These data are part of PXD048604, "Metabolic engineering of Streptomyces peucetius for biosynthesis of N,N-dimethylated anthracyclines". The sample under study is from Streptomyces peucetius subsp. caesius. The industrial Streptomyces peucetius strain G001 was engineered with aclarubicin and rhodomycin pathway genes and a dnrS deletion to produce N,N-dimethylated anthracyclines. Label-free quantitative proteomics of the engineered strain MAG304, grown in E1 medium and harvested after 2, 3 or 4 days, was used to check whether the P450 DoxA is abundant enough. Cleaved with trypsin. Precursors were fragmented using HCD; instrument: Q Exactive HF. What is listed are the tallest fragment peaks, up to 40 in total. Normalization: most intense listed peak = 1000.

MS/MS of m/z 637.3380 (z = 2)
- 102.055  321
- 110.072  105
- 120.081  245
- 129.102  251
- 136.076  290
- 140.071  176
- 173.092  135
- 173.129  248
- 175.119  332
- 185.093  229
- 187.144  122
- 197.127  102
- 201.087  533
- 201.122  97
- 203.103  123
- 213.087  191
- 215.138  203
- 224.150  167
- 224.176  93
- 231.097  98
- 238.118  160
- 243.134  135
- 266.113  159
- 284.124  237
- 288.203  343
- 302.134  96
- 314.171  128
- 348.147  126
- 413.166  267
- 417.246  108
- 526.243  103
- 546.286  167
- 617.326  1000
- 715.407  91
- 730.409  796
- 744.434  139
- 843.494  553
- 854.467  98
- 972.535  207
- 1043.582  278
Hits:
  ETAELIAEELR [99%]
Modifications: none
Precursor error: +4.2 ppm
Matched intensity: 65%
Bond coverage: 9 of 10
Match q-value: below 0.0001
From protein: Glucose-6-phosphate dehydrogenase assembly protein OpcA (opcA, A0ABY6I6A0)
Protein positions: 277-287
Measured neutral mass: 1272.661 Da
Ions assigned:
- 102.055  321 [a1]
- 110.072  105 [none]
- 120.081  245 [none]
- 129.102  251 [none]
- 136.076  290 [none]
- 140.071  176 [none]
- 173.092  135 [internal TA]
- 173.129  248 [none]
- 175.119  332 [y1]
- 185.093  229 [none]
- 187.144  122 [none]
- 197.127  102 [none]
- 201.087  533 [internal AE]
- 201.122  97 [none]
- 203.103  123 [a2]
- 213.087  191 [b2-H2O]
- 215.138  203 [internal EL-CO]
- 224.150  167 [none]
- 224.176  93 [none]
- 231.097  98 [b2]
- 238.118  160 [none]
- 243.134  135 [internal EL]
- 266.113  159 [none]
- 284.124  237 [b3-H2O]
- 288.203  343 [y2]
- 302.134  96 [b3]
- 314.171  128 [internal AEL]
- 348.147  126 [none]
- 413.166  267 [b4-H2O]
- 417.246  108 [y3]
- 526.243  103 [none]
- 546.286  167 [y4]
- 617.326  1000 [y5]
- 715.407  91 [none]
- 730.409  796 [y6]
- 744.434  139 [none]
- 843.494  553 [y7]
- 854.467  98 [none]
- 972.535  207 [y8]
- 1043.582  278 [none]